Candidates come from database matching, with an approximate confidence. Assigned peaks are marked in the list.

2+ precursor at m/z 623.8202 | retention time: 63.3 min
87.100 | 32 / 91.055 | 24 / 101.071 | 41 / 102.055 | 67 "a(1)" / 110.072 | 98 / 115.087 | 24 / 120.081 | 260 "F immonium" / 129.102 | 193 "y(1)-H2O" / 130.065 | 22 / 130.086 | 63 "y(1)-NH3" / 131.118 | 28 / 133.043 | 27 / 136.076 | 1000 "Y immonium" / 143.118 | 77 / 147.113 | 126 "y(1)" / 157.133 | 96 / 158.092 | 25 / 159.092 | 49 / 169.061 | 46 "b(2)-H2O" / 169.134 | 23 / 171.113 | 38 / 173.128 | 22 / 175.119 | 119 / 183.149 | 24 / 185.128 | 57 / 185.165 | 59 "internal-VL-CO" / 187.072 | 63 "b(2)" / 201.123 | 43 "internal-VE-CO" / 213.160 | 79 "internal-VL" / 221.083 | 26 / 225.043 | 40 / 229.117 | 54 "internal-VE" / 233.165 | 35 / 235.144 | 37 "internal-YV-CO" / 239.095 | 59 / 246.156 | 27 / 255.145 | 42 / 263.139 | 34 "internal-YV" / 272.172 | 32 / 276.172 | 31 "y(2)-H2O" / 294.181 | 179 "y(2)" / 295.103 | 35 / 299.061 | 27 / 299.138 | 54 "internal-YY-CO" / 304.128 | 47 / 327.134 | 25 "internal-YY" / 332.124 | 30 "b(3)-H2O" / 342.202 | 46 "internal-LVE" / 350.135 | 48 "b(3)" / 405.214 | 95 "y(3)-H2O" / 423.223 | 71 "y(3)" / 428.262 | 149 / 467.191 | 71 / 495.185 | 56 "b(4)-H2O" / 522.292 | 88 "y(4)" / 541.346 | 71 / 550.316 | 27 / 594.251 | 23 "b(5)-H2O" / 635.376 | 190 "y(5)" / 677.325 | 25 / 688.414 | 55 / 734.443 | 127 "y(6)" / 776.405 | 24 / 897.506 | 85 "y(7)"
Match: EGYYVLVEFK
Confidence in the match: 0.99
PTMs: none | Observed mass: 1245.626 Da | Order not shown by the fragments: E1-G2

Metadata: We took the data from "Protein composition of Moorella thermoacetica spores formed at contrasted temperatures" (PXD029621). The sample was prepared from Moorella thermoacetica ATCC 39073. Experimental condition: strain: ATCC 39073; material: spores; treatment: sporulation at 55 °C; medium: meat liver agar; extract: total spore protein extract. Proteolysis: trypsin. The fragmentation method was HCD, and the measurements were made on Exactive Plus.